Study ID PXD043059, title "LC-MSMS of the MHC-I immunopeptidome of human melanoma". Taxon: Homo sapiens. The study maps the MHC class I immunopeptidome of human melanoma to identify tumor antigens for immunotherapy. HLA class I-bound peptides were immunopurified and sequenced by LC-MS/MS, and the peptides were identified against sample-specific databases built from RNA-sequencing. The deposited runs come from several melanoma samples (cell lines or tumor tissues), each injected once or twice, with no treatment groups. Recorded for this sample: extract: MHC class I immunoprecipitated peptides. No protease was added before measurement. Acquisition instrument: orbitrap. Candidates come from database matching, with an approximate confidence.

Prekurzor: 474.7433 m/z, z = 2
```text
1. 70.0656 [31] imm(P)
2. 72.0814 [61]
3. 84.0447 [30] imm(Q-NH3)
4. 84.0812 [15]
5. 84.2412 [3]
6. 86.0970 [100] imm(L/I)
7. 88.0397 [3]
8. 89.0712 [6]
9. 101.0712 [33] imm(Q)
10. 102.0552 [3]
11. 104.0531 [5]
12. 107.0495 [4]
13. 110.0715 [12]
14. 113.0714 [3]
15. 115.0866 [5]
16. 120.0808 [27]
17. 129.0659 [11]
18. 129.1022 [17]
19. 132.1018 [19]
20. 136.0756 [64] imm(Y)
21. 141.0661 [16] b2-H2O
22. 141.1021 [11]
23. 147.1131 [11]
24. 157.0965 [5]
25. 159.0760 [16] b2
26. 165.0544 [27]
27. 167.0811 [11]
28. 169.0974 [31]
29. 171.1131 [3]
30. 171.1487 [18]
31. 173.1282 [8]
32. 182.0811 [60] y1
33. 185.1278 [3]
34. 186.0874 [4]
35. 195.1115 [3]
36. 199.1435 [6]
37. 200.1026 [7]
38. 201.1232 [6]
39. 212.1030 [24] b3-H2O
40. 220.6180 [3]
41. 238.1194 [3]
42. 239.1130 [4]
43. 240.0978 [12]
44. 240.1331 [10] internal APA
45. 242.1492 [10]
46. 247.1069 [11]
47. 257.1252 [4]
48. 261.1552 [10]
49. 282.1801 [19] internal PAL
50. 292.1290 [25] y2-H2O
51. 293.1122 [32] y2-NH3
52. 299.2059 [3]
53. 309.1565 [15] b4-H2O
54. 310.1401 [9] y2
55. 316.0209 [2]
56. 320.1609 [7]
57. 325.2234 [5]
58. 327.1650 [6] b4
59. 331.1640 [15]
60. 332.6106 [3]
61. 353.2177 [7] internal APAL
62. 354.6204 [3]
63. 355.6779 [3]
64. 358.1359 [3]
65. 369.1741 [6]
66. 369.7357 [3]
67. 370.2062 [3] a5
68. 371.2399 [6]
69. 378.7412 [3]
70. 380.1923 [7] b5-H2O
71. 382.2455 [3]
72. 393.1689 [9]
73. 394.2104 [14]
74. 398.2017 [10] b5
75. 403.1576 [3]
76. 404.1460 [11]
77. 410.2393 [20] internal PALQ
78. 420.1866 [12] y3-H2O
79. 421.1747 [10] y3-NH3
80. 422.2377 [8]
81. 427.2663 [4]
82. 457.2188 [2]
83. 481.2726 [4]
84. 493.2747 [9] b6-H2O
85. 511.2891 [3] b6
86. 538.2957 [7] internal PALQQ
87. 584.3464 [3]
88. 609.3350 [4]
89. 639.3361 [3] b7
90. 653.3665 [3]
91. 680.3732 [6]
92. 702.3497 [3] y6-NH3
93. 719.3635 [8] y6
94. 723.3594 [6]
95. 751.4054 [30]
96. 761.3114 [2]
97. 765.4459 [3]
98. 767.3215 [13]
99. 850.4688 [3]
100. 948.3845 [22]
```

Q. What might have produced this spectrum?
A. ASAPALQQY - 99%